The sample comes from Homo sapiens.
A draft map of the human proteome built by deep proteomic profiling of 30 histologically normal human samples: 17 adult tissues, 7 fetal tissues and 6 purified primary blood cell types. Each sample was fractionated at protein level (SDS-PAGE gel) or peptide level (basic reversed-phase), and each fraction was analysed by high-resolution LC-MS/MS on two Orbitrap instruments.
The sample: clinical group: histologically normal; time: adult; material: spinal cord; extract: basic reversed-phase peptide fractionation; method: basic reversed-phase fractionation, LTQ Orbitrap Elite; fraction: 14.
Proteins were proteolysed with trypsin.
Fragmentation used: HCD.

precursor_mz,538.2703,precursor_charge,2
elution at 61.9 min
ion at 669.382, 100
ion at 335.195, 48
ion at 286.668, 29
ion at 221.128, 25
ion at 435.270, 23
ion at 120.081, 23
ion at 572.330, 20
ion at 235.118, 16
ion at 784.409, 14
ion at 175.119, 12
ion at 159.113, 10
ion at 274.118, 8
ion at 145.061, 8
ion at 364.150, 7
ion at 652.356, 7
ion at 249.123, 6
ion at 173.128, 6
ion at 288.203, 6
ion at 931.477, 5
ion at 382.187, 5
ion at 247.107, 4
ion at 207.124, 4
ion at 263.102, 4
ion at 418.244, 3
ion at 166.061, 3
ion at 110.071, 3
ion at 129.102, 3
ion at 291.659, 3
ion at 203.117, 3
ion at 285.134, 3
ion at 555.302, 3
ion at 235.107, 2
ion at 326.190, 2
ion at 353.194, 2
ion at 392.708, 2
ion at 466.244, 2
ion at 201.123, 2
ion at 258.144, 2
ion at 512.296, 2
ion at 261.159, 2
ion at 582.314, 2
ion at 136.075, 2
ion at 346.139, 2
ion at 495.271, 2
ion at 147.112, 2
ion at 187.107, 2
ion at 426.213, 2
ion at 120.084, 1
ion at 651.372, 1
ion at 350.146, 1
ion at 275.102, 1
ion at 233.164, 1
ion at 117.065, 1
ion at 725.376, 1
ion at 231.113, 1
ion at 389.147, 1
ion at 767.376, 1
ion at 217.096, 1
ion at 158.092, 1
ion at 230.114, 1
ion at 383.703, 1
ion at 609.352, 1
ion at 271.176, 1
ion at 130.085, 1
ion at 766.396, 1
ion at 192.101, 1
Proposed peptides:
#1 [Carbamyl]-TFDPHFLR, probability 99%
Mass error: +1.3 ppm; Cleavages seen: 7 of 7; Protein: Myelin-oligodendrocyte glycoprotein (MOG, Q16653); Species: Homo sapiens; Precursor neutral mass: 1074.526 Da
What each peak is:
- 669.38: y5
- 335.20: y5 2+
- 286.67: y4 2+
- 435.27: y3
- 120.08: imm. F
- 572.33: y4
- 235.12: internal PH
- 784.41: y6
- 175.12: y1
- 274.12: b2-H2O
- 145.06: b1
- 652.36: y5-NH3
- 288.20: y2
- 931.48: y7
- 382.19: internal PHF
- 207.12: internal PH-CO
- 263.10: internal FD
- 418.24: y3-NH3
- 110.07: imm. H
- 285.13: internal HF
- 555.30: y4-NH3
- 235.11: internal FD-CO
- 392.71: y6 2+
- 466.24: y7 2+
- 261.16: internal FL
- 495.27: internal PHFL
- 350.15: internal DPH
- 233.16: internal FL-CO
- 117.07: a1
- 389.15: b3-H2O
- 767.38: y6-NH3
- 158.09: y1-NH3
- 383.70: y6-H2O 2+
- 271.18: y2-NH3
- 766.40: y6-H2O